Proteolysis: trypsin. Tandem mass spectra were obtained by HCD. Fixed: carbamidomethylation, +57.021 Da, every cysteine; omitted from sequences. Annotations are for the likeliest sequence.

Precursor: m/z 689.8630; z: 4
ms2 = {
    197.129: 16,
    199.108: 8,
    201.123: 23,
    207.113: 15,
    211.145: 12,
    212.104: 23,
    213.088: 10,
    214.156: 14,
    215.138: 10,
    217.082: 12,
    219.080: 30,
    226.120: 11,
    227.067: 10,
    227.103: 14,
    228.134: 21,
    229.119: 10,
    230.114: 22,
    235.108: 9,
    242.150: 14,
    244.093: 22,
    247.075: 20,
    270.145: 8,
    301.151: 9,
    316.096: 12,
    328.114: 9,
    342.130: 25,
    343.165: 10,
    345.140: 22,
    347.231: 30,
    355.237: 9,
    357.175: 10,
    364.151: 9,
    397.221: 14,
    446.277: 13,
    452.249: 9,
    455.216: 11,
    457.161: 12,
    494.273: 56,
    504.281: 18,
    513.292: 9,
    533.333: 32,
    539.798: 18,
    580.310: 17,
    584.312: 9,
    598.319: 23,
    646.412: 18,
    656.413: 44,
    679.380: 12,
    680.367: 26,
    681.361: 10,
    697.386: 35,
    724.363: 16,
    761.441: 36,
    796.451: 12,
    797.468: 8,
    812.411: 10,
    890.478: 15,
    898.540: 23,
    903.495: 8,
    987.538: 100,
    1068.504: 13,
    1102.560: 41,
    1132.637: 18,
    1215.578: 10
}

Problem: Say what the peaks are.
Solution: 347.231 = y3, 533.333 = y5, 646.412 = y6, 761.441 = y7, 890.478 = y8, 987.538 = y9, 494.273 = y9++, 1102.560 = y10, 242.150 = b2, 355.237 = b3, 598.319 = b5, 697.386 = b6, 796.451 = b7, 215.138 = y4-NH3++, 452.249 = b4-H2O, 580.310 = b5-H2O, 679.380 = b6-H2O, 680.367 = b6-NH3, 214.156 = a2, 199.108 = PE-CO internal, 201.123 = LS internal, 212.104 = QT-H2O internal, 213.088 = DP internal, 217.082 = SE internal, 227.103 = PE internal, 228.134 = QV internal, 229.119 = ID internal, 230.114 = QT internal, 244.093 = DQ internal, 301.151 = QTA internal, 342.130 = DPE internal, 345.140 = TQD internal, 357.175 = IDQ internal, 455.216 = PEDI internal

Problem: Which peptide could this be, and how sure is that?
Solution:
- QLIDQVVQTALSETQDPEDISVTVK [99%]
Another precursor seems to contribute: DMSFEIPIWLK, charge 2, m/z 689.86; its peaks: 247.075 = b2, 446.277 = y3, 656.413 = y5, 898.540 = y7, 1132.637 = y9